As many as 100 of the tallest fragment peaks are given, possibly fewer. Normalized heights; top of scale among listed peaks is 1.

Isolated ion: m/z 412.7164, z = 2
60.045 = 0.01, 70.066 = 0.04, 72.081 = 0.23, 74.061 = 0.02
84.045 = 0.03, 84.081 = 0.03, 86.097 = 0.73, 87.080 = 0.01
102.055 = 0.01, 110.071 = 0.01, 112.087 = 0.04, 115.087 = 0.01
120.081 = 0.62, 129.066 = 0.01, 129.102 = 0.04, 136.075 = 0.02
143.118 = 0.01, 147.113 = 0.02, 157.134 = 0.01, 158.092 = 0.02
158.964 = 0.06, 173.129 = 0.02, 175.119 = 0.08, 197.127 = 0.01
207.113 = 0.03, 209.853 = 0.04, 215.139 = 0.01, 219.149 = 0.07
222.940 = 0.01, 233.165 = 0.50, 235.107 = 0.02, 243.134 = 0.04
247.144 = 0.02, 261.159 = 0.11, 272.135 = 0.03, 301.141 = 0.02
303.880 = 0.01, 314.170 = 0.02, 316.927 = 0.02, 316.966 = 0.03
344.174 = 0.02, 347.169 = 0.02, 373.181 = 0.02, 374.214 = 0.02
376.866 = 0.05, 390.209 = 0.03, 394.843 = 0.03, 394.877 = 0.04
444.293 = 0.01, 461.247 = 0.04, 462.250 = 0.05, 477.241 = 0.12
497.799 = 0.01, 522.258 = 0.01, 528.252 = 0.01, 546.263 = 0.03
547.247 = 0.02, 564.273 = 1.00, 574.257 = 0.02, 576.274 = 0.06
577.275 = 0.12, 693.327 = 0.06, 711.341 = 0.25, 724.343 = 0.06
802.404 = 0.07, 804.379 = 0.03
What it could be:
1. LFSSTNR (confident, 99%)
PTMs: none; Chemical formula: C35H57N11O12; Theoretical neutral mass: 823.4188 Da; Precursor mass error: -0.7 ppm; Cleavages seen: 5 of 6; Order not shown by the fragments: T5-N6
Interpreted peaks: 60.05 imm(S); 74.06 imm(T); 86.10 imm(L/I); 112.09 imm(R-NH3); 120.08 imm(F); 158.09 y1-NH3; 175.12 y1; 207.11 FS-CO internal; 233.17 a2; 235.11 FS internal; 261.16 b2; 272.14 y2-NH3; 347.17 y6-H2O++; 373.18 y3-NH3; 390.21 y3; 477.24 y4; 546.26 y5-H2O; 547.25 y5-NH3; 564.27 y5; 693.33 y6-H2O; 711.34 y6

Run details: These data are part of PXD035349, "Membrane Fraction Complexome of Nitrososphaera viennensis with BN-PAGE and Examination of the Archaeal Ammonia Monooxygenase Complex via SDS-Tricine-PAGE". In terms of species, the sample is from Nitrososphaera viennensis EN76. Experimental condition: strain: EN76; material: membrane fraction; medium: freshwater medium with ammonium chloride and pyruvate; setting: continuous bioreactor culture; extract: n-dodecyl-beta-D-maltoside solubilised membrane proteins, gel bands. The proteins had been digested by trypsin. Recorded on Q Exactive HF. Fragment m/z values are singly charged equivalents where a charge could be assigned, and as recorded otherwise.